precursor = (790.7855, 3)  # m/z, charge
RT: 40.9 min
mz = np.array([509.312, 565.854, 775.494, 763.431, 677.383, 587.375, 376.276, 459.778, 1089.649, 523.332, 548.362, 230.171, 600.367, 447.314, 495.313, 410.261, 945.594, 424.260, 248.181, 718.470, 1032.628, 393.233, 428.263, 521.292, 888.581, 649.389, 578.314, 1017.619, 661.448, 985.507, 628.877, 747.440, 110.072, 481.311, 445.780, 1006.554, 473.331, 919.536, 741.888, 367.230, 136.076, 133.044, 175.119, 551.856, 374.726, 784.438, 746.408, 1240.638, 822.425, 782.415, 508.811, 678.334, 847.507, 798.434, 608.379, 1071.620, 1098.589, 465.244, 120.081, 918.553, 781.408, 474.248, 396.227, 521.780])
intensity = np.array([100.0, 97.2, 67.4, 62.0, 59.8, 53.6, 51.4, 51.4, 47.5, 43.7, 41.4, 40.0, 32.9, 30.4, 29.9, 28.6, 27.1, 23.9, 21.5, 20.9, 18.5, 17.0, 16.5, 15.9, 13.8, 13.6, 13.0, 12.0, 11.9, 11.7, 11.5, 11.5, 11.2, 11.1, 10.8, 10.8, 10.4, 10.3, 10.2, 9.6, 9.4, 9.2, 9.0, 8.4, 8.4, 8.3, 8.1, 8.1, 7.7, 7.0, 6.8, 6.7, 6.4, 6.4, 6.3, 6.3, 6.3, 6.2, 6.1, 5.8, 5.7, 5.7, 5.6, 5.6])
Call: [TMT6plex]-HRPQVAVIC[Trioxidation]GSGLGGLTAK[TMT6plex]
P(correct): 90%
Modified residues: a TMT 6/10/11-plex tag on the N-terminus, trioxidation on C9 and a TMT 6/10/11-plex tag on K19; Precursor mass error: +3.9 ppm; Intensity explained: 57%; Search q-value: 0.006; From protein: Purine nucleoside phosphorylase (Pnp, P85973); Neutral mass: 2369.335 Da; Stretches of unproven order: P3-Q4
Assigned peaks:
y1	376.276
y2	447.314
y3	548.362
y4	661.448
y5	718.470
y6	775.494
y7	888.581
y8	945.594
y9	1032.628
y10	1089.649
y11	1240.638
b1	367.230
b2	523.332
b4^2+	374.726
b5	847.507
b5^2+	424.260
b6	918.553
b6^2+	459.778
b7	1017.619
b7^2+	509.312
b8^2+	565.854
b12^2+	741.888
b13^2+	798.434
internal PQVA	396.227
internal PQVAVI	608.379
imm. H	110.072
intact tag	230.171

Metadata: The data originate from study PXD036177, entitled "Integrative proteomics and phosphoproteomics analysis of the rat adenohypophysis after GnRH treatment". Source organism: Rattus norvegicus. Recorded for this sample: material: adenohypophysis; multiplexed conditions: negative control and GnRH (gonadorelin) treated. The proteins underwent trypsin digestion. Note that the data were acquired on Q Exactive HF with HCD fragmentation.